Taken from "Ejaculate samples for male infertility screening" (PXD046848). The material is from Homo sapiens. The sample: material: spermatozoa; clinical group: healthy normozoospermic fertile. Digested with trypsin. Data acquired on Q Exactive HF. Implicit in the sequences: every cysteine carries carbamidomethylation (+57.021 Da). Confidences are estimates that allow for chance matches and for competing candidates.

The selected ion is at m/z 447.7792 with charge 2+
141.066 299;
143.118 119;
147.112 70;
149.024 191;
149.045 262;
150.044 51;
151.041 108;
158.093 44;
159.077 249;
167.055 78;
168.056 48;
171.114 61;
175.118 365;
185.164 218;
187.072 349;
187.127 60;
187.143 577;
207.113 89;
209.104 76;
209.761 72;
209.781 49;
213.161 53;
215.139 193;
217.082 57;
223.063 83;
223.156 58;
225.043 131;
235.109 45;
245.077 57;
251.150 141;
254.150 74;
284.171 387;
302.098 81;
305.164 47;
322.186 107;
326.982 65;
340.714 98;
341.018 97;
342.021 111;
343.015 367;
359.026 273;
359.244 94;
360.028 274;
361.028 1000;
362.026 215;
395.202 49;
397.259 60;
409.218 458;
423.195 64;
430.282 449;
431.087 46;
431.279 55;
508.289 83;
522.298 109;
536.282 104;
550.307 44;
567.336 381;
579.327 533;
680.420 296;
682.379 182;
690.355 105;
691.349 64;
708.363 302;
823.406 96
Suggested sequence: TLLHAALR 99%
Modified residues: none; Molecular formula: C40H71N13O10; Monoisotopic mass: 893.5447 Da; Bonds covered: 6 of 7; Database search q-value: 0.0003
Peak assignments:
141.066 299 "n/a";
143.118 119 "n/a";
147.112 70 "n/a";
149.024 191 "n/a";
149.045 262 "n/a";
150.044 51 "n/a";
151.041 108 "n/a";
158.093 44 "y1-NH3";
159.077 249 "n/a";
167.055 78 "n/a";
168.056 48 "n/a";
171.114 61 "n/a";
175.118 365 "y1";
185.164 218 "n/a";
187.072 349 "n/a";
187.127 60 "n/a";
187.143 577 "a2";
207.113 89 "n/a";
209.104 76 "n/a";
209.761 72 "n/a";
209.781 49 "n/a";
213.161 53 "n/a";
215.139 193 "b2";
217.082 57 "n/a";
223.063 83 "n/a";
223.156 58 "n/a";
225.043 131 "n/a";
235.109 45 "n/a";
245.077 57 "n/a";
251.150 141 "n/a";
254.150 74 "n/a";
284.171 387 "y5²⁺";
302.098 81 "n/a";
305.164 47 "n/a";
322.186 107 "LHA internal";
326.982 65 "n/a";
340.714 98 "y6²⁺";
341.018 97 "n/a";
342.021 111 "n/a";
343.015 367 "n/a";
359.026 273 "n/a";
359.244 94 "y3";
360.028 274 "n/a";
361.028 1000 "n/a";
362.026 215 "n/a";
395.202 49 "n/a";
397.259 60 "y7²⁺";
409.218 458 "n/a";
423.195 64 "n/a";
430.282 449 "y4";
431.087 46 "n/a";
431.279 55 "n/a";
508.289 83 "n/a";
522.298 109 "n/a";
536.282 104 "n/a";
550.307 44 "y5-NH3";
567.336 381 "y5";
579.327 533 "n/a";
680.420 296 "y6";
682.379 182 "n/a";
690.355 105 "n/a";
691.349 64 "n/a";
708.363 302 "n/a";
823.406 96 "n/a"